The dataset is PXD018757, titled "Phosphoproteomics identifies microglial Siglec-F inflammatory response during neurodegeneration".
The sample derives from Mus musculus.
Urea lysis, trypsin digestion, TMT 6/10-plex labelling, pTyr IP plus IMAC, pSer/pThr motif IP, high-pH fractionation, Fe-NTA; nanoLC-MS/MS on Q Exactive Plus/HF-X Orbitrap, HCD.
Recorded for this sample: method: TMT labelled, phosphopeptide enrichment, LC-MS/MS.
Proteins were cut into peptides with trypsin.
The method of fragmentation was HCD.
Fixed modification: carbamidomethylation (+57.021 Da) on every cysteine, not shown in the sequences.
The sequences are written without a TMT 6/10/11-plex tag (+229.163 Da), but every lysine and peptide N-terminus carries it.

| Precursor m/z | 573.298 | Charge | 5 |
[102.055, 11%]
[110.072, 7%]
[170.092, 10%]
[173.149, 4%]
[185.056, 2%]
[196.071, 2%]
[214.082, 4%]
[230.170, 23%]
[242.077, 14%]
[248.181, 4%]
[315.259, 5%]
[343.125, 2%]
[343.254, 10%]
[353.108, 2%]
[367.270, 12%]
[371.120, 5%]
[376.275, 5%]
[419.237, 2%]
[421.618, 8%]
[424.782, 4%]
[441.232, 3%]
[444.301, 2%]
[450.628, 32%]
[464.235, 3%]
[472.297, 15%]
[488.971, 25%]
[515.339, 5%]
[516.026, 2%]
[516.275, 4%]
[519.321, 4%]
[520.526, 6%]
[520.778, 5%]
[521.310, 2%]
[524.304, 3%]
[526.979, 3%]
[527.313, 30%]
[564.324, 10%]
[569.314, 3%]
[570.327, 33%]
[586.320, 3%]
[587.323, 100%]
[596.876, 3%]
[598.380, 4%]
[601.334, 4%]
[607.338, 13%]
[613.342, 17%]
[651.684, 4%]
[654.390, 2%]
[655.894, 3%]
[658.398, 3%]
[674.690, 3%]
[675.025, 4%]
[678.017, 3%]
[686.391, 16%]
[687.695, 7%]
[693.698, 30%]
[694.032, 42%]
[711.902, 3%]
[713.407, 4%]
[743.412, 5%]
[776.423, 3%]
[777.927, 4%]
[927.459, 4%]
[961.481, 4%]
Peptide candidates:
1) IEDVGS[Phospho]DEEDDSGKDKK, probability 85%
2) IEDVGSDEEDDS[Phospho]GKDKK, probability 10%
Modifications: phosphorylation on S6; Formula: C106[13C]16H201N24[15N]4O47P; Monoisotopic mass: 2861.4355 Da; Cleavages seen: 15 of 16; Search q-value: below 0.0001; Residues whose order the peaks leave open: G13-K14
Fragment assignments for the first candidate: 102.055: immonium E, 230.170: cleaved tag, 315.259: a1, 343.254: b1, 367.270: y2++, 376.275: y1, 421.618: y5+++, 424.782: y3++, 444.301: a2, 450.628: y6+++, 472.297: b2, 488.971: y7+++, 527.313: y8+++, 569.314: b3-H2O, 570.327: y9+++, 587.323: b3, 613.342: y10+++, 651.684: y11+++, 658.398: a4, 686.391: b4, 743.412: b5, 927.459: b7-H3PO4